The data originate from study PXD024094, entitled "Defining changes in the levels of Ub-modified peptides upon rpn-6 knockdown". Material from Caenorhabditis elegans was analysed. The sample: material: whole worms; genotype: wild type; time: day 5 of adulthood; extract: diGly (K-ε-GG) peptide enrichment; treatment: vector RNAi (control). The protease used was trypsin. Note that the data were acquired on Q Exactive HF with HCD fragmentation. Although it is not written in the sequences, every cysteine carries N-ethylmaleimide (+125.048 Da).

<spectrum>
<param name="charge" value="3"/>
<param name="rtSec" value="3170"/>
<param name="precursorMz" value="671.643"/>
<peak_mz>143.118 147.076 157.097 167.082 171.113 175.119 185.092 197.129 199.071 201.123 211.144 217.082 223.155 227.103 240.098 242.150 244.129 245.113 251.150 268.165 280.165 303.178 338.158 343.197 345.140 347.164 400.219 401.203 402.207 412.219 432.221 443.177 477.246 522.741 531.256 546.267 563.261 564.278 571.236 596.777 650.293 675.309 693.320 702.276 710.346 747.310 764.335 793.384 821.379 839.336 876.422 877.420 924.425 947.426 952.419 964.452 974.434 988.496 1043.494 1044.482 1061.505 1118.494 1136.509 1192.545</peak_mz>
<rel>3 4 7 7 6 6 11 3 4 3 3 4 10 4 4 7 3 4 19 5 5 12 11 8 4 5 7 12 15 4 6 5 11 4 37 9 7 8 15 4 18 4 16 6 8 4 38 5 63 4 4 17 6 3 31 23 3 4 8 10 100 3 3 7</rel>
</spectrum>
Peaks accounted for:
175.119	y1
303.178	y2
432.221	y3
563.261	y4
650.293	y5
764.335	y6
877.420	y7
964.452	y8
1061.505	y9
531.256	y9(2+)
1192.545	y10
596.777	y10(2+)
251.150	b2
477.246	b4
564.278	b5
693.320	b6
347.164	b6(2+)
821.379	b7
952.419	b8
1136.509	b10
747.310	y6-17
947.426	y8-17
1043.494	y9-18
1044.482	y9-17
522.741	y9-17(2+)
546.267	b5-18
675.309	b6-18
338.158	b6-18(2+)
1118.494	b10-18
223.155	a2
793.384	a7
924.425	a8
157.097	PS-28 internal
167.082	PS-18 internal
185.092	PS internal
199.071	ES-18 internal
201.123	SL internal
211.144	LP internal
217.082	ES internal
227.103	PE internal
345.140	SEQ internal
412.219	PSLN internal
443.177	PESE internal
571.236	PESEQ internal
702.276	PESEQM internal
Sequence: HLPESEQMPSLNSMEQR - high
Modified residues: none; Elemental formula: C82H133N25O30S2; Calculated mass: 2011.9092 Da; Share of listed intensity explained: 84%; Bonds covered: 14 of 16; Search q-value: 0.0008; Precursor neutral mass: 2011.907 Da; Termini: one end was not made by the enzyme; Stretches of unproven order: H1-L2, P3-E4